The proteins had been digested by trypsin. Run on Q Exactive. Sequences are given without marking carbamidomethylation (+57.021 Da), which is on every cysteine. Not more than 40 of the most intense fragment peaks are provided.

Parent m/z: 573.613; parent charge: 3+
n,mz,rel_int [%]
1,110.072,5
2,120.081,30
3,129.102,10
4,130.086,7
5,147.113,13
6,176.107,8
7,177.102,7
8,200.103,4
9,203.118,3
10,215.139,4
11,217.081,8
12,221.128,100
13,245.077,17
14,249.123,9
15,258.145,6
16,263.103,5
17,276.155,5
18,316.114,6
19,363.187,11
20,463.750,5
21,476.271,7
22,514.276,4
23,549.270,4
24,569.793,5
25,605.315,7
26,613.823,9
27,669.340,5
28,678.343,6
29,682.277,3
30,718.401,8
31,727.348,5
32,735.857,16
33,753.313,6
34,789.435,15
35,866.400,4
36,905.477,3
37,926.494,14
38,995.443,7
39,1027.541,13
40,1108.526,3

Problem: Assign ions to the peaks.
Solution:
imm(H) 110.072
imm(F) 120.081
y1-H2O 129.102
y1-NH3 130.086
y1 147.113
int. AQ 200.103
int. SE 217.081
a2 221.128
int. DE 245.077
b2 249.123
y2-H2O 258.145
int. FD 263.103
y2 276.155
int. DEA 316.114
y3 363.187
y8++ 463.750
y4 476.271
y9++ 514.276
y10-NH3++ 569.793
y5 605.315
y11++ 613.823
y12-H2O++ 669.340
y12++ 678.343
y6 718.401
y13-NH3++ 727.348
y13++ 735.857
y7 789.435
y8 926.494
y9 1027.541

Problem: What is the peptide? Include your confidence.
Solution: TFDEAQTHALELSEK, 99%

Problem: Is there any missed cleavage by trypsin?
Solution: No missed cleavages.

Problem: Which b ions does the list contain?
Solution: b2.

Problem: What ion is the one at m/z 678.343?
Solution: That peak, m/z 678.343, is y12++: the last 12 residues (EAQTHALELSEK), charge 2+.

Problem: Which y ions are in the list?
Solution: y1, y2, y3, y4, y5, y6, y7, y8, y9, y11, y12 and y13.